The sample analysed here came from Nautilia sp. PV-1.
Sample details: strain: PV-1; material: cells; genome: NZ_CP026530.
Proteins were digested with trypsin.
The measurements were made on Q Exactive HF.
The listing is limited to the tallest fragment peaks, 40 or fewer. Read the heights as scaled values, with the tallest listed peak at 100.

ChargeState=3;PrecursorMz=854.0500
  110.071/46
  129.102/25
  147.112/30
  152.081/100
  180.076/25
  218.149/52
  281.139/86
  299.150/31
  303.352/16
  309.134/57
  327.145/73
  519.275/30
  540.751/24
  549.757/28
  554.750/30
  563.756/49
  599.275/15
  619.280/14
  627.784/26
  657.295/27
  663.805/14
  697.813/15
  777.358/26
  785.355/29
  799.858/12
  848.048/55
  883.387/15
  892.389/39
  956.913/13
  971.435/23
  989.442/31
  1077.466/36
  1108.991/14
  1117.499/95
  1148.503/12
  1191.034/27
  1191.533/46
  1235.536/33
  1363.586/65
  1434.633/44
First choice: (ac)-HFSSGVQFGHAGASANADEETAEAK, favoured, 70%
Measured neutral mass: 2559.128 Da
Peak annotations:
m/z 110.07: imm(H)
m/z 129.10: y1-H2O
m/z 147.11: y1
m/z 152.08: a1
m/z 180.08: b1
m/z 218.15: y2
m/z 299.15: a2
m/z 309.13: b2-H2O
m/z 327.15: b2
m/z 519.28: y5
m/z 554.75: b10-H2O++
m/z 563.76: b10++
m/z 599.28: b11++
m/z 627.78: b12++
m/z 657.30: b6
m/z 697.81: b14-H2O++
m/z 777.36: y7
m/z 785.36: b7
m/z 848.05: precursor-H2O+++
m/z 883.39: b18-H2O++
m/z 892.39: y8
m/z 956.91: b19++
m/z 971.44: b9-H2O
m/z 989.44: b9
m/z 1077.47: y10
m/z 1108.99: y23-NH3++
m/z 1117.50: y23++
m/z 1148.50: y11
m/z 1191.03: y24++
m/z 1191.53: y24++ 13C
m/z 1235.54: y12
m/z 1363.59: y14
m/z 1434.63: y15